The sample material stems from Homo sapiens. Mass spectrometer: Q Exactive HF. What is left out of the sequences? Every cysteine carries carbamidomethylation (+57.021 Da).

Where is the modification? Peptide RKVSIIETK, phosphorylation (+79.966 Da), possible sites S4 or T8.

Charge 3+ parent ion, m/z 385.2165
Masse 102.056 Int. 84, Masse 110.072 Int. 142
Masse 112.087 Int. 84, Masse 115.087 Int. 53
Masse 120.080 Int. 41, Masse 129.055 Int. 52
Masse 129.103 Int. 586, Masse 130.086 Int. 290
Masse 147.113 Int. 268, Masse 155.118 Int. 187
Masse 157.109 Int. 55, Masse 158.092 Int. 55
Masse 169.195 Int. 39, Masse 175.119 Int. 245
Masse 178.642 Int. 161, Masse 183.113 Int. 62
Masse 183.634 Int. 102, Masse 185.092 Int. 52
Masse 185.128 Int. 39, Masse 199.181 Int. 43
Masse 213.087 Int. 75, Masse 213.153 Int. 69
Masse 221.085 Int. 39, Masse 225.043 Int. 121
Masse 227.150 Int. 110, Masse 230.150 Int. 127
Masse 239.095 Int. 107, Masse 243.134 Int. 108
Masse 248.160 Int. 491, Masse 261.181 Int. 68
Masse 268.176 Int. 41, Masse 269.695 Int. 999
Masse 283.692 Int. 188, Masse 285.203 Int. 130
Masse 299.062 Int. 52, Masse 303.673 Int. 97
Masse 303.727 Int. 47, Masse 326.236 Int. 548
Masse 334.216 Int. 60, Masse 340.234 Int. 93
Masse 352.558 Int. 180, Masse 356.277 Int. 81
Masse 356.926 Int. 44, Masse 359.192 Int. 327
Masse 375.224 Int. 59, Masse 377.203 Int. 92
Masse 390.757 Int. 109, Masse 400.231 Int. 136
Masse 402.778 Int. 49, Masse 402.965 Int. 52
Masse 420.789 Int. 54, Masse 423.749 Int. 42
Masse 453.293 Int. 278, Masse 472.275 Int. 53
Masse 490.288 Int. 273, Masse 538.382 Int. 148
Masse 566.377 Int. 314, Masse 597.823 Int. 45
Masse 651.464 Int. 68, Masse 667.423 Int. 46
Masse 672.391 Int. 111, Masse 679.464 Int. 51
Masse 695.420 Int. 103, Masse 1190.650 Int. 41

A modification at S4 accounts for y2 at 248.160, y3 at 377.203 and y4 at 490.288, whereas one at T8 does not. The modification is assigned to S4: RKVS(ph)IIETK.

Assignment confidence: 99%
Assigned peaks: 102.056 [E immonium], 112.087 [R-NH3 immonium], 129.103 [y1-H2O], 130.086 [y1-NH3], 147.113 [y1], 183.634 [b3-H2O++], 227.150 [b4-H3PO4++], 230.150 [y2-H2O], 243.134 [int IE], 248.160 [y2], 268.176 [b2-NH3], 283.692 [b5-H3PO4++], 285.203 [b2], 340.234 [b6-H3PO4++], 352.558 [parent-H3PO4+++], 356.277 [a3], 359.192 [y3-H2O], 377.203 [y3], 453.293 [b4-H3PO4], 472.275 [y4-H2O], 490.288 [y4], 566.377 [b5-H3PO4], 672.391 [y6-H3PO4], 679.464 [b6-H3PO4]